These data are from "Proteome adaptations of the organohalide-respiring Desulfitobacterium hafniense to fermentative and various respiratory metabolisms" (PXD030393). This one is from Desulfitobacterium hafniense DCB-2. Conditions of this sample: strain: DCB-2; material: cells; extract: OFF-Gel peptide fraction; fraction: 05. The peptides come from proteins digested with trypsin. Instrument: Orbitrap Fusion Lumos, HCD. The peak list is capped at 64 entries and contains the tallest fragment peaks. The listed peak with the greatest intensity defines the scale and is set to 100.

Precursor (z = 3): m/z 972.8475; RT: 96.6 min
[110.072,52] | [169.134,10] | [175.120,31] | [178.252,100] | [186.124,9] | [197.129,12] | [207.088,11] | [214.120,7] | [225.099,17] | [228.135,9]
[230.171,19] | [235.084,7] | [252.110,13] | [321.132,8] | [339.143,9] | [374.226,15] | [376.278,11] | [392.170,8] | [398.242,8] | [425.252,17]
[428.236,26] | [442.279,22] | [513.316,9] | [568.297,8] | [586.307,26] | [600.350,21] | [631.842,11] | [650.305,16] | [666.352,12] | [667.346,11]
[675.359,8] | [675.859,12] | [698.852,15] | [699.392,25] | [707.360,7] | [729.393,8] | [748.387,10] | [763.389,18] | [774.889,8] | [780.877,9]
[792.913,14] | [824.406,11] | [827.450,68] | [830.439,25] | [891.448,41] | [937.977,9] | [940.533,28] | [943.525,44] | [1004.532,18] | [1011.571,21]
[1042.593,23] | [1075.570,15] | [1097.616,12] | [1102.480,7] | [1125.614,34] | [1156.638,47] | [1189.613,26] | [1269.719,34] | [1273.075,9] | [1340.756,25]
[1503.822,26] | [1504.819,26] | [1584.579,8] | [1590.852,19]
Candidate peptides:
1. [+229.1629]-M[+15.9949]DGTLQIANHSYALNVITESAPVAR - confident
Modifications: a TMT 6/10/11-plex tag on the N-terminus and oxidation on M1 | Mass error: +6.6 ppm | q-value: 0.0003 | Protein: Probable cell division protein WhiA (whiA, B8FXW4) | Measured neutral mass: 2915.521 Da
Assigned peaks: 175.120 (y1), 442.279 (y4), 513.316 (y5), 600.350 (y6), 729.393 (y7), 830.439 (y8), 943.525 (y9), 1042.593 (y10), 1156.638 (y11), 1269.719 (y12), 1340.756 (y13), 1503.822 (y14), 1590.852 (y15), 650.305 (b4), 763.389 (b5), 891.448 (b6), 1004.532 (b7), 1075.570 (b8), 1189.613 (b9), 707.360 (b11^2), 824.406 (b13^2), 937.977 (b15^2), 425.252 (y4-NH3), 428.236 (b2-CH4SO), 586.307 (b4-CH4SO), 699.392 (b5-CH4SO), 827.450 (b6-CH4SO), 940.533 (b7-CH4SO), 1011.571 (b8-CH4SO), 1125.614 (b9-CH4SO), 169.134 (internal PV-CO), 186.124 (internal NV-CO), 197.129 (internal PV), 207.088 (internal HS-H2O), 214.120 (internal NV), 225.099 (internal HS), 228.135 (internal LN), 252.110 (internal NH), 321.132 (internal NHS-H2O), 339.143 (internal NHS), 398.242 (internal ALNV), 110.072 (Imm-H), 230.171 (whole tag), 1504.819 (y14 isotope)